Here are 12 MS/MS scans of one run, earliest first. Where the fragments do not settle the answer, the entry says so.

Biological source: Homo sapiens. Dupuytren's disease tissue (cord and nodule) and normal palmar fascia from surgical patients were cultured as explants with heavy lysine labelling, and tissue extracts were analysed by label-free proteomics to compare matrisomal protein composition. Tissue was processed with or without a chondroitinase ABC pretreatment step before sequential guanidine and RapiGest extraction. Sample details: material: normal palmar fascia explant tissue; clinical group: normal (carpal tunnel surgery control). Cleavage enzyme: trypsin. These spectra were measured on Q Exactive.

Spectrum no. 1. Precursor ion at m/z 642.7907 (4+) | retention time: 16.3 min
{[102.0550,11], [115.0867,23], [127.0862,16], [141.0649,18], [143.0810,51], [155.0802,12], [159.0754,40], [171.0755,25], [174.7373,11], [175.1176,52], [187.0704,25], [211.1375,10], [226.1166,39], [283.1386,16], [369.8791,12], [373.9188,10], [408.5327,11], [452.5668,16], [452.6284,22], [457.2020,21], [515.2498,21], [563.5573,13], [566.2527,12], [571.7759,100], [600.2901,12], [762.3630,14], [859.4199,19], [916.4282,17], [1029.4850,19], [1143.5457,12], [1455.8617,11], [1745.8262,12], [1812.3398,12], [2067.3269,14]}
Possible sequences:
* GESGNKGEP[Oxidation]GSAGPQGP[Oxidation]P[Oxidation]GPSGEEGKR [30%]
* GESGNKGEPGSAGP[Oxidation]QGP[Oxidation]P[Oxidation]GPSGEEGKR [5%]
Fragment annotation, assuming the first:
m/z 175.1176: y1 +R
m/z 762.3630: y7
m/z 859.4199: y8 +P
m/z 916.4282: y9 +G
m/z 1029.4850: y10 +P[Oxidation]
m/z 515.2498: y10++
m/z 571.7759: y11++ +P[Oxidation]
m/z 600.2901: y12++ +G
m/z 187.0704: b2 +GE
m/z 159.0754: a2
m/z 127.0862: int GP-CO
m/z 143.0810: int P[Oxidation]G-CO
m/z 155.0802: int GP
m/z 171.0755: int P[Oxidation]G
m/z 226.1166: int PQ
m/z 283.1386: int GPQ
m/z 566.2527: int PQGP[Oxidation]P[Oxidation]G
m/z 102.0550: immonium E

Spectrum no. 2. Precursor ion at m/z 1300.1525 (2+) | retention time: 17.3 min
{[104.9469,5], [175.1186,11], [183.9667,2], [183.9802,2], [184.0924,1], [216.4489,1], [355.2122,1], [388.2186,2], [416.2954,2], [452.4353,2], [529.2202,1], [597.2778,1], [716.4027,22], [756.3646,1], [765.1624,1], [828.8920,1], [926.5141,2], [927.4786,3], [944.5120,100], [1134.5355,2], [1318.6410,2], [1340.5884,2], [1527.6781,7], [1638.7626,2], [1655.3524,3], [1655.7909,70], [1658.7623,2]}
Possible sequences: no reliable match

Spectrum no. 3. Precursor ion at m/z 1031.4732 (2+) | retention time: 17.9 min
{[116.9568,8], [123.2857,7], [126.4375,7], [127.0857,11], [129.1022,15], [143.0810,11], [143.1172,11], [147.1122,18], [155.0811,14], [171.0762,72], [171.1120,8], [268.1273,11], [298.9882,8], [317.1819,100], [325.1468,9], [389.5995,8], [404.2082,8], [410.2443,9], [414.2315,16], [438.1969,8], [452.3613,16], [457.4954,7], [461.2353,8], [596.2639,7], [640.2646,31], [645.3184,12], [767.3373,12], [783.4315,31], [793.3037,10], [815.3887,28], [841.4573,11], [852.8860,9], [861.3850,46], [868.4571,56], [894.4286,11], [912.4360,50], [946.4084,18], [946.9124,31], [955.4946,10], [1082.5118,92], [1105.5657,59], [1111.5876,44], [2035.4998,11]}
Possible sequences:
* GLP[Oxidation]GPP[Oxidation]GSNGNP[Oxidation]GPP[Oxidation]GPSGSP[Oxidation]GK [35%]
Fragment annotation:
m/z 147.1122: y1 +K
m/z 317.1819: y3 +P[Oxidation]G
m/z 404.2082: y4 +S
m/z 461.2353: y5 +G
m/z 645.3184: y7 +PS
m/z 815.3887: y9 +P[Oxidation]G
m/z 912.4360: y10 +P
m/z 1082.5118: y12 +P[Oxidation]G
m/z 861.3850: y19++
m/z 946.4084: y21++ +P[Oxidation]G
m/z 171.1120: b2 +GL
m/z 129.1022: y1-H2O
m/z 894.4286: y10-H2O
m/z 852.8860: y19-NH3++
m/z 143.1172: a2
m/z 127.0857: int GP-CO
m/z 143.0810: int P[Oxidation]G-CO
m/z 155.0811: int GP
m/z 171.0762: int P[Oxidation]G
m/z 268.1273: int P[Oxidation]GP
m/z 325.1468: int GPP[Oxidation]G
m/z 438.1969: int P[Oxidation]GPP[Oxidation]G
m/z 946.9124: y21++ isotope

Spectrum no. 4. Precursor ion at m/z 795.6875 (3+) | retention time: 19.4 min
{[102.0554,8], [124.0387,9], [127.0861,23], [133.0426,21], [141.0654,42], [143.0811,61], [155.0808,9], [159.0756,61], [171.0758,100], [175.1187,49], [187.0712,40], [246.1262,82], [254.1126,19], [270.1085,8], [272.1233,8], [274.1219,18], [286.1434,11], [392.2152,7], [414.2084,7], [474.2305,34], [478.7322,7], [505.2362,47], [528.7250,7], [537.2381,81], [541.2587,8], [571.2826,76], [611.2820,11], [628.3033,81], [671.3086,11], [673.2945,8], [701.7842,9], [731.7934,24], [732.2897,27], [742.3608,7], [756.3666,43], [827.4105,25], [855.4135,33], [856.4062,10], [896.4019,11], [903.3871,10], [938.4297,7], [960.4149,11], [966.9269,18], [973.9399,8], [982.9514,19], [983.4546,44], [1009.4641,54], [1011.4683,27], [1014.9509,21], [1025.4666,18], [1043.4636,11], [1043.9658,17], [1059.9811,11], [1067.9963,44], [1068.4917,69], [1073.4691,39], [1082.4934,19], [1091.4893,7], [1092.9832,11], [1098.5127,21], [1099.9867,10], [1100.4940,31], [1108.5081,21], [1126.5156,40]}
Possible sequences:
* GEP[Oxidation]GP[Oxidation]GGRP[Oxidation]GFPGTP[Oxidation]GM[Oxidation]QGPP[Oxidation]GER [15%]
* GEP[Oxidation]GP[Oxidation]GGRPGFP[Oxidation]GTP[Oxidation]GM[Oxidation]QGPP[Oxidation]GER [10%]
* GEP[Oxidation]GPGGRP[Oxidation]GFP[Oxidation]GTP[Oxidation]GM[Oxidation]QGPP[Oxidation]GER [10%]
Fragment annotation, assuming the first:
m/z 175.1187: y1 +R
m/z 474.2305: y4 +P[Oxidation]GE
m/z 571.2826: y5 +P
m/z 286.1434: y5++
m/z 628.3033: y6 +G
m/z 756.3666: y7 +Q
m/z 903.3871: y8 +M[Oxidation]
m/z 960.4149: y9 +G
m/z 1073.4691: y10 +P[Oxidation]
m/z 537.2381: y10++
m/z 1014.9509: y20++
m/z 1043.4636: y21++ +G
m/z 1099.9867: y22++ +P[Oxidation]
m/z 187.0712: b2 +GE
m/z 611.2820: y6-NH3
m/z 1009.4641: y10-CH4SO
m/z 505.2362: y10-CH4SO++
m/z 528.7250: y10-NH3++
m/z 1011.4683: y21-CH4SO++
m/z 1067.9963: y22-CH4SO++
m/z 1091.4893: y22-NH3++
m/z 159.0756: a2
m/z 272.1233: a3
m/z 102.0554: immonium E
m/z 1043.9658: y21++ isotope
m/z 1068.4917: y22-CH4SO++ isotope

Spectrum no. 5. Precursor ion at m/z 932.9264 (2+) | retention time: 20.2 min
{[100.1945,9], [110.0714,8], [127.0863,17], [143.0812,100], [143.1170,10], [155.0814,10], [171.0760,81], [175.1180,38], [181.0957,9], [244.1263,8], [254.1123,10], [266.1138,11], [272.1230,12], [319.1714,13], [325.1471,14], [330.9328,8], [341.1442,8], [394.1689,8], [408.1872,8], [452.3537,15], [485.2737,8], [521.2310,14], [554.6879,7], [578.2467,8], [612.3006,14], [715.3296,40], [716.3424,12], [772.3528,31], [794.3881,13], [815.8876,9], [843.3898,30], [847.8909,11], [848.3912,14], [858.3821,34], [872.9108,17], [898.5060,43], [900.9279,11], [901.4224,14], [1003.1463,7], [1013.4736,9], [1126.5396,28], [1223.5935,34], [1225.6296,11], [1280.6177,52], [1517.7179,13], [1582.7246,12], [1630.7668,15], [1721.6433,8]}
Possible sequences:
* GP[Oxidation]P[Oxidation]GPM[Oxidation]GPP[Oxidation]GLAGPP[Oxidation]GESGR [35%]
* GP[Oxidation]P[Oxidation]GP[Oxidation]MGPP[Oxidation]GLAGPP[Oxidation]GESGR [30%]
Fragment annotation, assuming the first:
m/z 175.1180: y1 +R
m/z 319.1714: y3 +SG
m/z 715.3296: y7
m/z 772.3528: y8 +G
m/z 843.3898: y9 +A
m/z 1126.5396: y12 +P[Oxidation]GL
m/z 1223.5935: y13 +P
m/z 612.3006: y13++
m/z 1280.6177: y14 +G
m/z 847.8909: y18++
m/z 171.0760: b2 +GP[Oxidation]
m/z 341.1442: b4 +P[Oxidation]G
m/z 1517.7179: y17-CH4SO
m/z 1630.7668: y18-CH4SO
m/z 815.8876: y18-CH4SO++
m/z 266.1138: b3-H2O
m/z 521.2310: b6-CH4SO
m/z 143.0812: a2
m/z 900.9279: parent-CH4SO++
m/z 127.0863: int GP-CO
m/z 155.0814: int GP
m/z 325.1471: int GPP[Oxidation]G
m/z 848.3912: y18++ isotope
m/z 901.4224: parent-CH4SO++ isotope

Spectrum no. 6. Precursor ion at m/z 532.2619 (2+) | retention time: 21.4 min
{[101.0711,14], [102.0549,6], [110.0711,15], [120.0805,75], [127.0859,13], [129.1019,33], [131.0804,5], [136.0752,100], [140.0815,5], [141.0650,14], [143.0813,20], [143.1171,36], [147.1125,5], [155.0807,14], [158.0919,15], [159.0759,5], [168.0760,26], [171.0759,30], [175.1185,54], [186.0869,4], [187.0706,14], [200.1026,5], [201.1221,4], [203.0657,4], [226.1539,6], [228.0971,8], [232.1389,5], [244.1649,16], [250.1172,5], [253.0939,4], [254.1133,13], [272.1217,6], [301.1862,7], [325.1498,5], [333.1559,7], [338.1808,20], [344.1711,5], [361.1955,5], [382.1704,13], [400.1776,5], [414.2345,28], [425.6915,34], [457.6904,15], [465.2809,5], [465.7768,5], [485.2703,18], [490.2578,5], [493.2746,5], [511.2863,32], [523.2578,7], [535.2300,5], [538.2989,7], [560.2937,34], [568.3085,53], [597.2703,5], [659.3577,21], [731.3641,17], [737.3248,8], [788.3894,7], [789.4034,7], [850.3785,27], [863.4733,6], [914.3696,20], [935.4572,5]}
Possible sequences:
* QGFYGPP[Oxidation]GPK [75%]
Fragment annotation:
m/z 147.1125: y1 +K
m/z 244.1649: y2 +P
m/z 301.1862: y3 +G
m/z 414.2345: y4 +P[Oxidation]
m/z 511.2863: y5 +P
m/z 568.3085: y6 +G
m/z 731.3641: y7 +Y
m/z 935.4572: y9 +GF
m/z 186.0869: b2 +QG
m/z 333.1559: b3 +F
m/z 129.1019: y1-H2O
m/z 226.1539: y2-H2O
m/z 168.0760: b2-H2O
m/z 535.2300: b5-H2O
m/z 101.0711: a1
m/z 158.0919: a2
m/z 523.2578: parent-H2O++
m/z 127.0859: int GP-CO
m/z 143.0813: int P[Oxidation]G-CO
m/z 155.0807: int GP
m/z 171.0759: int P[Oxidation]G
m/z 325.1498: int GPP[Oxidation]G
m/z 120.0805: immonium F
m/z 136.0752: immonium Y

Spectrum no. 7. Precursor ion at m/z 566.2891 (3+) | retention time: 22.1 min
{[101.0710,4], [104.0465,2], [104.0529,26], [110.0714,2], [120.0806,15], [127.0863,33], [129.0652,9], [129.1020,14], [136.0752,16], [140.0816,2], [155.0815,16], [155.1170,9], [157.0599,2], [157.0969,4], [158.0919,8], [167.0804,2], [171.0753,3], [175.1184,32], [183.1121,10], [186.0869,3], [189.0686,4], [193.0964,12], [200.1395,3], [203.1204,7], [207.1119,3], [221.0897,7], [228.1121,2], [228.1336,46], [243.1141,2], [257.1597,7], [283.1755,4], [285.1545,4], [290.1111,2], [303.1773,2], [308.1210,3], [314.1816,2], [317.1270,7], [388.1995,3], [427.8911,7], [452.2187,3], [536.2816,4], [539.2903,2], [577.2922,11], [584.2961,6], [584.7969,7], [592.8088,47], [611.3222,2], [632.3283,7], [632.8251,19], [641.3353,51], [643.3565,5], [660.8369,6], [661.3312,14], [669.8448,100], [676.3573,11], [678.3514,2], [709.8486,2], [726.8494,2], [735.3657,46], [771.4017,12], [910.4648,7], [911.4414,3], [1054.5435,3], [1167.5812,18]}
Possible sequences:
* AGVMGPP[Oxidation]GSRGASGPAGVR [75%]
Fragment annotation:
m/z 175.1184: y1 +R
m/z 643.3565: y7
m/z 771.4017: y9 +GA
m/z 536.2816: y12++ +GSR
m/z 592.8088: y13++ +P[Oxidation]
m/z 641.3353: y14++ +P
m/z 669.8448: y15++ +G
m/z 735.3657: y16++ +M
m/z 129.0652: b2 +AG
m/z 228.1336: b3 +V
m/z 158.0919: y1-NH3
m/z 257.1597: y2-NH3
m/z 314.1816: y3-NH3
m/z 539.2903: y6-NH3
m/z 1054.5435: y12-NH3
m/z 1167.5812: y13-NH3
m/z 584.2961: y13-NH3++
m/z 632.3283: y14-H2O++
m/z 632.8251: y14-NH3++
m/z 660.8369: y15-H2O++
m/z 661.3312: y15-NH3++
m/z 726.8494: y16-NH3++
m/z 101.0710: a2
m/z 200.1395: a3
m/z 127.0863: int GP-CO
m/z 129.1020: int GV-CO
m/z 155.0815: int GP
m/z 157.0969: int GV
m/z 171.0753: int P[Oxidation]G
m/z 189.0686: int MG
m/z 104.0529: immonium M
m/z 584.7969: y13-NH3++ isotope

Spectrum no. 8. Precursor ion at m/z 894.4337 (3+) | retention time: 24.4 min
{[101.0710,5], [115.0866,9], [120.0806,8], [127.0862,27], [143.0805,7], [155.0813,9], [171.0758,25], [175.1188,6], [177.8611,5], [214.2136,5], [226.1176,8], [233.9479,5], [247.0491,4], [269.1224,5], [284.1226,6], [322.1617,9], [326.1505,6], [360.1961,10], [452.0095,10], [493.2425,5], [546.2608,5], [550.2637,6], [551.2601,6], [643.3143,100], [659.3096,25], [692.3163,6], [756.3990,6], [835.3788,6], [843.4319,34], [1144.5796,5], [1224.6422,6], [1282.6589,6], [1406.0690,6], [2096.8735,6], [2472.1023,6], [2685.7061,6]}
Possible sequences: unidentified

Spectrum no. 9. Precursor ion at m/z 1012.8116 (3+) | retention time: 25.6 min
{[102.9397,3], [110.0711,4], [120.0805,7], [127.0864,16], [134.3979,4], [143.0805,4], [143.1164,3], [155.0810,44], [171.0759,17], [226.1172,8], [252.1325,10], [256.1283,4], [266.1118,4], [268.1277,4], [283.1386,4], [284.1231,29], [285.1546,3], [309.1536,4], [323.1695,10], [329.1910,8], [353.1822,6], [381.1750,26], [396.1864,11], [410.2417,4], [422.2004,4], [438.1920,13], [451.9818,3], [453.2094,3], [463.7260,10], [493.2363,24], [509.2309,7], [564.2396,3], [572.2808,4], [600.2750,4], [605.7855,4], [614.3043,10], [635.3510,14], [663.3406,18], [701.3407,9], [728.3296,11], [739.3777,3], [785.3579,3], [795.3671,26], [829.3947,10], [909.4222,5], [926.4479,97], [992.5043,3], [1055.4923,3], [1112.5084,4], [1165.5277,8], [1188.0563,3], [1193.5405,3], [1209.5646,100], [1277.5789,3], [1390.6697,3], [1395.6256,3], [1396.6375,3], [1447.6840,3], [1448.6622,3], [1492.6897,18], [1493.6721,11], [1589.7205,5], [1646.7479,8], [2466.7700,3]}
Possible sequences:
* GLP[Oxidation]GPPGAP[Oxidation]GPQGFQGPPGEPGEPGASGPMGPR [35%]
Fragment annotation:
m/z 329.1910: y3 +GPR
m/z 614.3043: y6 +GPM
m/z 701.3407: y7 +S
m/z 829.3947: y9 +GA
m/z 926.4479: y10 +P
m/z 463.7260: y10++
m/z 1055.4923: y11 +E
m/z 1112.5084: y12 +G
m/z 1209.5646: y13 +P
m/z 1395.6256: y15 +GE
m/z 1492.6897: y16 +P
m/z 1589.7205: y17 +P
m/z 795.3671: y17++
m/z 1646.7479: y18 +G
m/z 663.3406: b8
m/z 1390.6697: b15
m/z 1447.6840: b16 +G
m/z 909.4222: y10-NH3
m/z 323.1695: b4-H2O
m/z 143.1164: a2
m/z 635.3510: a8
m/z 127.0864: int GP-CO
m/z 143.0805: int P[Oxidation]G-CO
m/z 155.0810: int GP
m/z 171.0759: int P[Oxidation]G
m/z 226.1172: int PQ
m/z 252.1325: int GPP
m/z 266.1118: int PGE-H2O
m/z 268.1277: int P[Oxidation]GP
m/z 283.1386: int GPQ
m/z 284.1231: int PGE
m/z 309.1536: int GPPG
m/z 381.1750: int PPGE
m/z 396.1864: int P[Oxidation]GPQ
m/z 422.2004: int P[Oxidation]GPPG
m/z 453.2094: int P[Oxidation]GPQG
m/z 493.2363: int P[Oxidation]GPPGA
m/z 509.2309: int PGEPGA
m/z 600.2750: int P[Oxidation]GPQGF
m/z 120.0805: immonium F
m/z 1396.6375: y15 isotope

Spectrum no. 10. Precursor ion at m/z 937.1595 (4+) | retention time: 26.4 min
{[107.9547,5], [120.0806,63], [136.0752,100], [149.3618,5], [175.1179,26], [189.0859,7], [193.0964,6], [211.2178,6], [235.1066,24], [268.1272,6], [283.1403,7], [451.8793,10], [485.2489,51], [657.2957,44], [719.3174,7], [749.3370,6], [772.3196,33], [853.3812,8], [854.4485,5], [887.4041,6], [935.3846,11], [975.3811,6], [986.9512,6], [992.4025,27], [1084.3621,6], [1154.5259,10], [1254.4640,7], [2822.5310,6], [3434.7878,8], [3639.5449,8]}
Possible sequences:
* GPQGHQGPAGPP[Oxidation]GP[Oxidation]P[Oxidation]GP[Oxidation]P[Oxidation]GPPGVSGGGYDFGYDGDFYR [15%]
* GPQGHQGPAGP[Oxidation]PGP[Oxidation]P[Oxidation]GPP[Oxidation]GPP[Oxidation]GVSGGGYDFGYDGDFYR [15%]
* GPQGHQGPAGP[Oxidation]PGPP[Oxidation]GP[Oxidation]P[Oxidation]GPP[Oxidation]GVSGGGYDFGYDGDFYR [5%]
Fragment annotation, assuming the first:
m/z 175.1179: y1 +R
m/z 485.2489: y3 +FY
m/z 657.2957: y5 +GD
m/z 772.3196: y6 +D
m/z 935.3846: y7 +Y
m/z 992.4025: y8 +G
m/z 283.1403: b3 +GPQ
m/z 887.4041: b10
m/z 1154.5259: b13 +PP[Oxidation]G
m/z 719.3174: b16++ +P[Oxidation]P[Oxidation]G
m/z 975.3811: y8-NH3
m/z 268.1272: int GPP[Oxidation]
m/z 120.0806: immonium F
m/z 136.0752: immonium Y

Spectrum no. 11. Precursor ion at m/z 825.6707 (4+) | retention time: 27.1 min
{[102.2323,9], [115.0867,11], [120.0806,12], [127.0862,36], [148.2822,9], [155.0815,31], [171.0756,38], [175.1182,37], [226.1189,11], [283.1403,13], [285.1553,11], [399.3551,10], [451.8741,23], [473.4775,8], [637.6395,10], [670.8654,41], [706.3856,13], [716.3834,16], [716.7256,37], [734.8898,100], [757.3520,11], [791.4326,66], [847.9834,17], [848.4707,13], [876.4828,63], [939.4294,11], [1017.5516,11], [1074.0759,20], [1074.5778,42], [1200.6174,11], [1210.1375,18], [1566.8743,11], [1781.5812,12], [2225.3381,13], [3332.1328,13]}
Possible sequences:
* GPSGEAGTAGPP[Oxidation]GTP[Oxidation]GPQGLLGAP[Oxidation]GILGLP[Oxidation]GSRGER [35%]
Fragment annotation:
m/z 175.1182: y1 +R
m/z 670.8654: y13++
m/z 706.3856: y14++ +A
m/z 734.8898: y15++ +G
m/z 791.4326: y16++ +L
m/z 847.9834: y17++ +L
m/z 876.4828: y18++ +G
m/z 1017.5516: y21++ +GPQ
m/z 1074.0759: y22++ +P[Oxidation]
m/z 716.3834: y22+++
m/z 155.0815: b2 +GP
m/z 757.3520: y7-NH3
m/z 1200.6174: y25-H2O++
m/z 127.0862: a2
m/z 171.0756: int P[Oxidation]G
m/z 226.1189: int PQ
m/z 283.1403: int GPQ
m/z 1074.5778: y22++ isotope

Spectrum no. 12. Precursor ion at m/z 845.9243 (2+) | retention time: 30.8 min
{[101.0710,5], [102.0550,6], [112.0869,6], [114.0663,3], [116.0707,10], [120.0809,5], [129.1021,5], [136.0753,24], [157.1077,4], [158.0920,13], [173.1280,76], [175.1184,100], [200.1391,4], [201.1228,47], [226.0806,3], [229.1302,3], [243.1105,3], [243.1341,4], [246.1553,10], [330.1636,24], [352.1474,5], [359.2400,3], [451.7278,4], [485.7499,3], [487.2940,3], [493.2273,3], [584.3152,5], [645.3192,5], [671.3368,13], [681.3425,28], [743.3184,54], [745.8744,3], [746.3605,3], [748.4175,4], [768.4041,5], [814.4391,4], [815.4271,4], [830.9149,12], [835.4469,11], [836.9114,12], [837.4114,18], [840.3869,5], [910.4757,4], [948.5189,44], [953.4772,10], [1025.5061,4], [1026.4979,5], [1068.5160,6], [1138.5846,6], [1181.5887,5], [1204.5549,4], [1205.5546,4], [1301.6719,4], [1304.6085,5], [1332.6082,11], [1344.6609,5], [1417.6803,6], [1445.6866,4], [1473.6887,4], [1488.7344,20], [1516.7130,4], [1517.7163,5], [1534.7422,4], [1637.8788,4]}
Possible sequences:
* SLEYLDLSFNQIAR with a sodium ion in place of a proton (+21.982 Da) (unlocalised) [90%]
Source protein: Lumican (LUM, P51884) | Residues: 185-198
Fragment annotation:
m/z 175.1184: y1 +R
m/z 246.1553: y2 +A
m/z 359.2400: y3 +I
m/z 487.2940: y4 +Q
m/z 748.4175: y6 +FN
m/z 835.4469: y7 +S
m/z 948.5189: y8 +L
m/z 681.3425: y11++ +YLD[Cation:Na]
m/z 745.8744: y12++ +E
m/z 201.1228: b2 +SL
m/z 330.1636: b3 +E
m/z 493.2273: b4 +Y
m/z 743.3184: b6 +LD[Cation:Na]
m/z 1204.5549: b10
m/z 1332.6082: b11 +Q
m/z 1445.6866: b12 +I
m/z 1516.7130: b13 +A
m/z 157.1077: y1-H2O
m/z 158.0920: y1-NH3
m/z 229.1302: y2-NH3
m/z 584.3152: y5-NH3
m/z 1068.5160: y9-NH3
m/z 1181.5887: y10-NH3
m/z 1344.6609: y11-NH3
m/z 1473.6887: y12-NH3
m/z 173.1280: a2
m/z 1304.6085: a11
m/z 1488.7344: a13
m/z 836.9114: parent-H2O++
m/z 837.4114: parent-NH3++
m/z 243.1105: int NQ
m/z 243.1341: int LE
m/z 101.0710: immonium Q
m/z 102.0550: immonium E
m/z 112.0869: immonium R-NH3
m/z 120.0809: immonium F
m/z 136.0753: immonium Y
m/z 1205.5546: b10 isotope
m/z 1517.7163: b13 isotope